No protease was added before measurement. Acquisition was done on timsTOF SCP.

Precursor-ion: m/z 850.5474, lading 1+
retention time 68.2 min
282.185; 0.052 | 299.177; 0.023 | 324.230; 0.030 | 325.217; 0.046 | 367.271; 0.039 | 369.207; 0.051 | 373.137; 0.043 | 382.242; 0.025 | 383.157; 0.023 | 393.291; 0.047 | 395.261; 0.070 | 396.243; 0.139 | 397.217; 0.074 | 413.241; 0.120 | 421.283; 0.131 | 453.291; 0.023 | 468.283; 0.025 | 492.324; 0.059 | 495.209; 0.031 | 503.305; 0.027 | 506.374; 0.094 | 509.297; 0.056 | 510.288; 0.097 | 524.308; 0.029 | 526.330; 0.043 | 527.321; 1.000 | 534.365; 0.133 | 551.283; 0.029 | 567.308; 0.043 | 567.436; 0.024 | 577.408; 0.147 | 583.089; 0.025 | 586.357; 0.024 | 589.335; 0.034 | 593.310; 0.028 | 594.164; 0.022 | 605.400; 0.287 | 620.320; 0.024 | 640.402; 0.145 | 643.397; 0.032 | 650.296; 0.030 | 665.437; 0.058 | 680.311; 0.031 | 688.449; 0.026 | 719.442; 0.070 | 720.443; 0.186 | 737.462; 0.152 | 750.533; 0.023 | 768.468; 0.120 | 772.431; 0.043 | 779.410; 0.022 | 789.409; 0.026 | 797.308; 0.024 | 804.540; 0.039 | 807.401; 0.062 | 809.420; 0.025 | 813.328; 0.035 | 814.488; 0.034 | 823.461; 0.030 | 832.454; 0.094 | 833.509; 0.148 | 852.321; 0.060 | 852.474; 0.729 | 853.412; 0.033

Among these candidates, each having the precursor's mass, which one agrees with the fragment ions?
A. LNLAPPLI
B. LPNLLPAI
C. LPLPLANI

C, namely LPLPLANI. Matched ions (b and y): 3 for A, 3 for B and 8 for C.

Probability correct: 0.98
Fragment annotation: 527.321 is y5+, 640.402 is y6+, 737.462 is y7+, 324.230 is b3+, 421.283 is b4+, 534.365 is b5+, 605.400 is b6+, 719.442 is b7+, 299.177 is y3-H2O+, 413.241 is y4-NH3+, 510.288 is y5-NH3+, 720.443 is y7-NH3+, 393.291 is a4+, 506.374 is a5+, 577.408 is a6+, 833.509 is precursor-NH3+, 282.185 is internal PLA, 395.261 is internal LPLA, 492.324 is internal PLPLA